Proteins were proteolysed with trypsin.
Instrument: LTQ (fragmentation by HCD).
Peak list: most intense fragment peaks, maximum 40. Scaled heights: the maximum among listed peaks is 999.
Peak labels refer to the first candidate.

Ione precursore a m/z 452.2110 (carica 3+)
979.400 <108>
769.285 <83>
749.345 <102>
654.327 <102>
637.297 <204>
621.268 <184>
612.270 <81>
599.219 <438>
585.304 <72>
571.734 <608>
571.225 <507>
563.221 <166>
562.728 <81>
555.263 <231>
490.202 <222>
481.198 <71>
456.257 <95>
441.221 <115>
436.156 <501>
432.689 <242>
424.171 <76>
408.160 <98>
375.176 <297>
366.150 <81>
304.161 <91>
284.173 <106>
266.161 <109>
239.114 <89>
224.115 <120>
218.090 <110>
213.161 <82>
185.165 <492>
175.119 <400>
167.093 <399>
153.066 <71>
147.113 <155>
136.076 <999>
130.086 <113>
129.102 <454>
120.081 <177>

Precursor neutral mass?
With 1.00728 as the proton mass, (m/z − 1.00728) × 3 = 1353.611 Da.

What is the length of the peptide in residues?
Residue count: 10.

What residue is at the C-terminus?
That is arginine (R).

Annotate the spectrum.
175.119	y1 +R
304.161	y2 +E
441.221	y3 +H
555.263	y4 +N
749.345	y5 +H(cam)
375.176	y5^2+
432.689	y6^2+ +D
979.400	y7 +D
490.202	y7^2+
571.734	y8^2+ +Y
621.268	y9^2+ +V
213.161	b2 +IV
424.171	y6-NH3^2+
481.198	y7-H2O^2+
562.728	y8-H2O^2+
563.221	y8-NH3^2+
185.165	a2
136.076	imm Y

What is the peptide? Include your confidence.
IVYDDH(cam)NHER (90%)

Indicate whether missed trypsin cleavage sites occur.
No site was missed.

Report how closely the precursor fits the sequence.
The calculated m/z equals 452.2093; accordingly, the error equals +3.7 ppm.

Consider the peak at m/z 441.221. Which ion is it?
Identity of m/z 441.221: y3 - the last 3 residues (HER), charge 1+.

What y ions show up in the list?
y1, y2, y3, y4, y5, y6, y7, y8 and y9.